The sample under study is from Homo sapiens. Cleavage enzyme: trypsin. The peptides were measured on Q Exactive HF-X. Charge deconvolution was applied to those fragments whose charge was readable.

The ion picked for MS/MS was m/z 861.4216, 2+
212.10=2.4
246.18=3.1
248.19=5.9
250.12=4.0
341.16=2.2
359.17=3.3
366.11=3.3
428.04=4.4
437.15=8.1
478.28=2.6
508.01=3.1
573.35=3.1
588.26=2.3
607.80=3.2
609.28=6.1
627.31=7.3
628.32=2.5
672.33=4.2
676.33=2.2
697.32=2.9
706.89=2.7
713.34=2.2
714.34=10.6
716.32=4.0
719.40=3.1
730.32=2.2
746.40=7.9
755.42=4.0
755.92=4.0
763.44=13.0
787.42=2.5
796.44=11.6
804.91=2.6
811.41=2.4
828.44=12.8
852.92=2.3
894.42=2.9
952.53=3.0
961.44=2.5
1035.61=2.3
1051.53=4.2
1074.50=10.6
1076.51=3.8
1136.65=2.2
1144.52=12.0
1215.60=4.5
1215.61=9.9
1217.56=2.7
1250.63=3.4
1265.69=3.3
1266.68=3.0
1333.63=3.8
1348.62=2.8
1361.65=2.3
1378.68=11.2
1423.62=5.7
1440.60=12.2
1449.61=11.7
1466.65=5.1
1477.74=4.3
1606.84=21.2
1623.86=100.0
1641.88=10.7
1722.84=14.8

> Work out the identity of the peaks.
212.10 b2 | 246.18 y2 | 341.16 b3-18 | 359.17 b3 | 573.35 y5 | 672.33 b6 | 706.89 y13-98^2+ | 730.32 b13-17^2+ | 755.42 y14-98^2+ | 796.44 y8-98 | 811.41 b7-17 | 828.44 b7 | 852.92 p-17^2+ | 894.42 y8 | 952.53 y9-98 | 1051.53 b10-98 | 1136.65 y11-98 | 1250.63 b12-98 | 1265.69 y12-98 | 1348.62 b12 | 1378.68 b13-98

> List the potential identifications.
NPFEAIRPGS[Phospho]AQQVK
Estimated probability: 99%

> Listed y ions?
y2, y5 and y8.

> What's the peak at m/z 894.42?
m/z 894.42 is identified as y8, representing the last 8 residues (PGSAQQVK), charge 1+.